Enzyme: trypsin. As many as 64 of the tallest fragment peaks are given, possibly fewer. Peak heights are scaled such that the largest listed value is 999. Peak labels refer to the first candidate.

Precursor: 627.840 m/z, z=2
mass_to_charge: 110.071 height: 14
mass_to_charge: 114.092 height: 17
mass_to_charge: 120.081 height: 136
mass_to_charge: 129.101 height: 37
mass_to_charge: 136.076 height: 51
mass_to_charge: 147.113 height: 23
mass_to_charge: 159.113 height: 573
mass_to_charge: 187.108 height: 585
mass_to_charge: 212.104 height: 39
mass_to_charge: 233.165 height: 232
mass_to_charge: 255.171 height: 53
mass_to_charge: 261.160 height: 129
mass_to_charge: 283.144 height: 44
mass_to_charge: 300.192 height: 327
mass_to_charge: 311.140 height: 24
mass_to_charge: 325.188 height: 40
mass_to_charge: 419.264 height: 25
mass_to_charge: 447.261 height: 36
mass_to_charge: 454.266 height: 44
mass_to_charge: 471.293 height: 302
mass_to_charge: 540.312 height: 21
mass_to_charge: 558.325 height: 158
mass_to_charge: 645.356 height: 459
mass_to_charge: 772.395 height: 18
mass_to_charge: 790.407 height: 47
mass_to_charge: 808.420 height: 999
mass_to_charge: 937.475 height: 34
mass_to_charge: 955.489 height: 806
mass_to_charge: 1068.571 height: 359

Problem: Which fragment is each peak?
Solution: y1 147.113; y4 471.293; y5 558.325; y6 645.356; y7 808.420; y8 955.489; y9 1068.571; b2 187.108; b3 300.192; b4 447.261; y1-H2O 129.101; y4-NH3 454.266; y5-H2O 540.312; y7-H2O 790.407; y8-H2O 937.475; a2 159.113; a4 419.264; internal PN 212.104; internal LF-CO 233.165; internal LF 261.160; internal FY-CO 283.144; internal FY 311.140; internal PNL 325.188; Imm-F 120.081; Imm-Y 136.076

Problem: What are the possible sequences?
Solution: SVLFYSSPNLK
ID confidence: near certain, 99%
Lower-ranked matches: none

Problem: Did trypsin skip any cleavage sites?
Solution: None.

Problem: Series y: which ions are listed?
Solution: y1, y4, y5, y6, y7, y8 and y9.

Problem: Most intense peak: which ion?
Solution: It is y7 at m/z 808.420: the last 7 residues (YSSPNLK), charge 1+.

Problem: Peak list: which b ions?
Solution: b2, b3 and b4.